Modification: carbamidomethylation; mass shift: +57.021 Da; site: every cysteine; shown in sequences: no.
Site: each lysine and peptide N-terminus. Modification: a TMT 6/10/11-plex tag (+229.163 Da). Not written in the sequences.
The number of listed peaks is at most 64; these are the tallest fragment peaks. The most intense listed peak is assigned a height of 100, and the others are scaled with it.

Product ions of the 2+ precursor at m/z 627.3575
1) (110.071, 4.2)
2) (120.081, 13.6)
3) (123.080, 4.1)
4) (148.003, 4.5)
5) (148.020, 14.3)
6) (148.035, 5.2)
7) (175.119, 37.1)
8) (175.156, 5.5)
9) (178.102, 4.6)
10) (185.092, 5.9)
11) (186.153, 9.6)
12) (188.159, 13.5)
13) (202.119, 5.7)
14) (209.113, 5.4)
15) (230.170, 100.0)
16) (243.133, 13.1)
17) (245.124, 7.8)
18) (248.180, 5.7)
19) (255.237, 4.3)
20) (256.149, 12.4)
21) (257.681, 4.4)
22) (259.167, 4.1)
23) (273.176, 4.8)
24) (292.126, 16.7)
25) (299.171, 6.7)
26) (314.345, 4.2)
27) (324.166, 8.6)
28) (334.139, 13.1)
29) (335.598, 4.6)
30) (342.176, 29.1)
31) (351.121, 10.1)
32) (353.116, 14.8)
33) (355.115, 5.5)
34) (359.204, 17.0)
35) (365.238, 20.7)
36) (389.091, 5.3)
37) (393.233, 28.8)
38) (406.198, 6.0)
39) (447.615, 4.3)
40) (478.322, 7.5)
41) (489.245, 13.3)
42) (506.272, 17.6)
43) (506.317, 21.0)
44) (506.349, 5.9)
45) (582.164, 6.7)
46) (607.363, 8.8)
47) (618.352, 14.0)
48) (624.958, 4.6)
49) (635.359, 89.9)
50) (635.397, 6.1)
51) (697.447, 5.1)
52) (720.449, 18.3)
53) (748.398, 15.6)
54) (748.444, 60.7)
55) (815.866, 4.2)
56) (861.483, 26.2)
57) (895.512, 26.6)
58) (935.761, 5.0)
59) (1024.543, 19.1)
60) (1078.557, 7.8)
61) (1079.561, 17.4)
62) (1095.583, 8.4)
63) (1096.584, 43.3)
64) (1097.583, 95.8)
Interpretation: YIEIFPSR 0.99
Mods: only the fixed ones | Precursor mass error: -1.1 ppm | Share of listed intensity explained: 57% | Cleavages seen: 6 of 7 | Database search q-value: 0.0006 | Protein match: G-rich sequence factor 1 (Grsf1, Q8C5Q4) | Taxon: Mus musculus | Measured neutral mass: 1252.700 Da | Order taken from the database: P6-S7
Matched peaks: 230.170 tag ion; 635.359 b3; 748.444 b4; 175.119 y1; 342.176 y3-NH3; 393.233 b1; 895.512 b5; 861.483 y7; 506.317 b2; 365.238 a1; 720.449 a4; 506.272 y4; 359.204 y3; 748.398 y6; 618.352 parent-H2O^2+; 120.081 immonium F; 489.245 y4-NH3; 243.133 internal-IE; 607.363 a3; 245.124 y2-NH3; 478.322 a2; 185.092 internal-PS

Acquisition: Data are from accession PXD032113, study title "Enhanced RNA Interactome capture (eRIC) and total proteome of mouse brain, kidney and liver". The sample was sourced from Mus musculus. Conditions of this sample: strain: C57BL/6J; genotype: wild type. The sample was digested using trypsin. Acquisition instrument: Orbitrap Fusion Lumos.